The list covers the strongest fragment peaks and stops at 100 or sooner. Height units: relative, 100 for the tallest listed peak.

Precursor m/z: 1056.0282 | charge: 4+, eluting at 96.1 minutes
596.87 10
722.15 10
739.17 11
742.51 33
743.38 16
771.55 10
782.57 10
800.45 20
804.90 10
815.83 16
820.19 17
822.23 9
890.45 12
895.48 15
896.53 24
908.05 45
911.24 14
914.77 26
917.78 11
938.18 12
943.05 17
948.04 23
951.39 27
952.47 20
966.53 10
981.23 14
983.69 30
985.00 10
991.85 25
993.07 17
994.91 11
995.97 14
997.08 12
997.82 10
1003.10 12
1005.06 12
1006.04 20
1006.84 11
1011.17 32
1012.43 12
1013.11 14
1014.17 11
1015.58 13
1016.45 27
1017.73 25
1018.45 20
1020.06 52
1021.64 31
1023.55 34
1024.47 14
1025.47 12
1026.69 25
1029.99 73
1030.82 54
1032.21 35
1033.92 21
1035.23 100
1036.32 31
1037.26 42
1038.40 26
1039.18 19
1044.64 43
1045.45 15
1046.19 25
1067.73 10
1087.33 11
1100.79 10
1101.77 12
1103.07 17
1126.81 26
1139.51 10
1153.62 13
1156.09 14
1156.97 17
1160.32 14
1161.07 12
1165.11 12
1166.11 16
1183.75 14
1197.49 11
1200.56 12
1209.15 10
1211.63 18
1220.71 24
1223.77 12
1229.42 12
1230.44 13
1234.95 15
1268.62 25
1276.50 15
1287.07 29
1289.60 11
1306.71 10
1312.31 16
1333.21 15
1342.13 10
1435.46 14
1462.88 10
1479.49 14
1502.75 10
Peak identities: -
Best match: unidentified
Observed mass: 4220.084 Da

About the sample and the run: For digestion, trypsin was used. Fragmented using CID. MS2 resolution: low (0.5 m/z tolerance).